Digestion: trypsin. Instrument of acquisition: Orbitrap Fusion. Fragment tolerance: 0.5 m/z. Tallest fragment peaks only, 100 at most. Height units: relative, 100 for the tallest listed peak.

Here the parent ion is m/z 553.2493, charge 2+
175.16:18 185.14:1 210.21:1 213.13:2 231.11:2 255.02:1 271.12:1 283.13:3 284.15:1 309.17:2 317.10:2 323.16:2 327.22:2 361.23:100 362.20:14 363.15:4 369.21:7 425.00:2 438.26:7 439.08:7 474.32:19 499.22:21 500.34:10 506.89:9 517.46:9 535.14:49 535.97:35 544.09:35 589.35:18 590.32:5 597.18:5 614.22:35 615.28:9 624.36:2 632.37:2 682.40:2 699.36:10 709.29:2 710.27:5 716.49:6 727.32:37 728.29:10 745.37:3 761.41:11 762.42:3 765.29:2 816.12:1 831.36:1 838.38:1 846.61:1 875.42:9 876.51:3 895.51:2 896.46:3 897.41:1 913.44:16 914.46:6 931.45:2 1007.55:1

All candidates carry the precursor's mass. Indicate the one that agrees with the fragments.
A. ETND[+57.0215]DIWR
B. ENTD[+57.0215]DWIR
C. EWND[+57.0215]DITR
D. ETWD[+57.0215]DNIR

A; ETND[+57.0215]DIWR. Matches among the b and y ions: 12 for A, 7 for B, 2 for C and 7 for D.

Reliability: high
Matched peaks: 361.23 [y2], 727.32 [b6-H2O], 544.09 [prec-H2O 2+], 614.22 [b5-H2O], 499.22 [b4-H2O], 474.32 [y3], 589.35 [y4], 175.16 [y1], 913.44 [b7-H2O], 362.20 [y2 isotope], 761.41 [y5], 615.28 [b5-H2O isotope], 875.42 [y6], 438.26 [y6 2+], 590.32 [y4 isotope], 745.37 [b6], 762.42 [y5 isotope], 876.51 [y6 isotope], 231.11 [b2], 327.22 [b3-H2O], 632.37 [b5], 317.10 [a3], 213.13 [b2-H2O], 931.45 [b7]